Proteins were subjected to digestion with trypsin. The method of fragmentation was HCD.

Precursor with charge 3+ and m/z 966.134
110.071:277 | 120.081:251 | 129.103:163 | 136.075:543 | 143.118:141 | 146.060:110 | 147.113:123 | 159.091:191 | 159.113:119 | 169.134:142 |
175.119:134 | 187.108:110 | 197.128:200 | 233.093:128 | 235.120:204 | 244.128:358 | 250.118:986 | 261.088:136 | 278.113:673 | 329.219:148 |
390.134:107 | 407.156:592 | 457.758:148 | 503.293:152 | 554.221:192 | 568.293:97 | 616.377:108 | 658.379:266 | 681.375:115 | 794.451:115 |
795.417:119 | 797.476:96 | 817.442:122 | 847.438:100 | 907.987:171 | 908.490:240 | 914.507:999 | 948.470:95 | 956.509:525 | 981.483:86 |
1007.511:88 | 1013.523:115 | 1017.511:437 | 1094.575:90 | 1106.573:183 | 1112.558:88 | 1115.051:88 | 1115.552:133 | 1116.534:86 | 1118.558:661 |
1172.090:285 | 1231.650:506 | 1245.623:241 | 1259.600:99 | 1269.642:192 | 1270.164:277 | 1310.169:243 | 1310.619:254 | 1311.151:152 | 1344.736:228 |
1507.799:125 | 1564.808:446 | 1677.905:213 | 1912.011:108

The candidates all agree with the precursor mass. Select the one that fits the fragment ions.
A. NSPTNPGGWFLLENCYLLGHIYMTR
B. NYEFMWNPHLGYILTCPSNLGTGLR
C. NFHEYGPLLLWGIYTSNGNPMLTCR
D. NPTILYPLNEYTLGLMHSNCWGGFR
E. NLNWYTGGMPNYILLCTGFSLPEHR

B, namely NYEFMWNPHLGYILTCPSNLGTGLR. Matched ions (b and y): 3 for A, 24 for B, 2 for C, 2 for D and 2 for E.

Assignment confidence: 99%
Fragment annotation: imm(H) at 110.071; imm(F) at 120.081; imm(Y) at 136.075; imm(W) at 159.091; y1 at 175.119; int PH at 235.120; a2 at 250.118; b2-NH3 at 261.088; b2 at 278.113; b3-NH3 at 390.134; b3 at 407.156; y9^2 at 457.758; y5 at 503.293; b4 at 554.221; y6 at 616.377; int PHLGYI at 681.375; y8 at 817.442; y17^2 at 907.987; y17^2 iso1 at 908.490; y9 at 914.507; y18^2 at 956.509; y19^2 at 1013.523; y10 at 1017.511; y20^2 at 1106.573; y11 at 1118.558; y21^2 at 1172.090; y12 at 1231.650; y22^2 at 1245.623; y23^2 at 1310.169; y13 at 1344.736; y14 at 1507.799; y15 at 1564.808; y16 at 1677.905; y18 at 1912.011